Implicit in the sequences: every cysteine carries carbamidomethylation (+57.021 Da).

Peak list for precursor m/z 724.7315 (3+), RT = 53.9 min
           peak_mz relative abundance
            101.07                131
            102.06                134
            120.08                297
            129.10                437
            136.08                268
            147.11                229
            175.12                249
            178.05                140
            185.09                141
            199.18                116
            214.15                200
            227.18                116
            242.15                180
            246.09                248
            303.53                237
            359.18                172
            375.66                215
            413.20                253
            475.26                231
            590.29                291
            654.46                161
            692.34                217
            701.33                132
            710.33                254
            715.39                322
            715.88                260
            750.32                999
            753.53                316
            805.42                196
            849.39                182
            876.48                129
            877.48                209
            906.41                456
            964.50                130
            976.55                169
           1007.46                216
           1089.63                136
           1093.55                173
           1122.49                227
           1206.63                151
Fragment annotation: [(101.07, "Q immonium"), (175.12, "y1+"), (185.09, "internal PS"), (199.18, "internal LI-CO"), (227.18, "internal LI"), (375.66, "y6++"), (413.20, "internal PSID"), (475.26, "y4+"), (590.29, "y5+"), (654.46, "b6+"), (701.33, "y13-H2O++"), (710.33, "y13++"), (750.32, "y6+"), (753.53, "b7+"), (849.39, "y7+"), (906.41, "y8+"), (1007.46, "y9+"), (1122.49, "y10+")]
Interpretation: IKLISVVPSIDTGVCDAQTR, 98%
PTMs: only the fixed ones
Elemental formula: C93H162N26O31S
Theoretical neutral mass: 2171.1620 Da
Error: +4.9 ppm
Matched intensity: 50%
Bond coverage: 10 of 19
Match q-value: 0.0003
Protein match: Thiol peroxidase (tpx, A0ABT6TDM3)
Order not shown by the fragments: I1-V6, P8-I10, A17-T19

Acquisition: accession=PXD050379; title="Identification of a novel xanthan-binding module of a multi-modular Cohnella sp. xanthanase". The sample originates from Cohnella sp. Experimental condition: strain: 56 VKM B-36720; genome: JAZDQE000000000; material: culture supernatant (secretome); extract: in-gel tryptic digest. The digesting enzyme was trypsin. Instrument: Q Exactive HF, HCD.